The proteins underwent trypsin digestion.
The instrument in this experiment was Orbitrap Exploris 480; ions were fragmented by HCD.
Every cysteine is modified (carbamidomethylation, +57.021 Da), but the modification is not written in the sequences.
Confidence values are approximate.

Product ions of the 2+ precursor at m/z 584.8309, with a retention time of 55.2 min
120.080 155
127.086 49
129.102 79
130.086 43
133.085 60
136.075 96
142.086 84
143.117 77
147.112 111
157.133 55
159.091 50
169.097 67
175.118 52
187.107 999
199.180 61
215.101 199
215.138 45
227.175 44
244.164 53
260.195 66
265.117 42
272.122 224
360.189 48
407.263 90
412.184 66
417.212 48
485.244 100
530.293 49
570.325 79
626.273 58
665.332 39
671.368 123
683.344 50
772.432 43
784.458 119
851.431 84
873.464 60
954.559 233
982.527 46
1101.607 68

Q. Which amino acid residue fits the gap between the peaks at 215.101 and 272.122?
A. With a residue mass of 57.021, glycine (G) matches the gap of 57.021.

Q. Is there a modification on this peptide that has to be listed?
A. No, there is none to report.

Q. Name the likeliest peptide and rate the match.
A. DVGLLTYFLK (99%)

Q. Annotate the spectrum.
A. 187.107 is a2; 954.559 is y8; 272.122 is b3; 215.101 is b2; 120.080 is imm(F); 671.368 is y5; 784.458 is y6; 147.112 is y1; 136.075 is imm(Y); 407.263 is y3; 570.325 is y4; 129.102 is y1-H2O; 412.184 is TYF internal; 260.195 is y2; 199.180 is LL-CO internal; 215.138 is LT internal; 227.175 is LL internal; 130.086 is y1-NH3; 265.117 is TY internal

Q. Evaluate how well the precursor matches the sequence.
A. The calculated m/z is 584.8343, so the error is -5.7 ppm.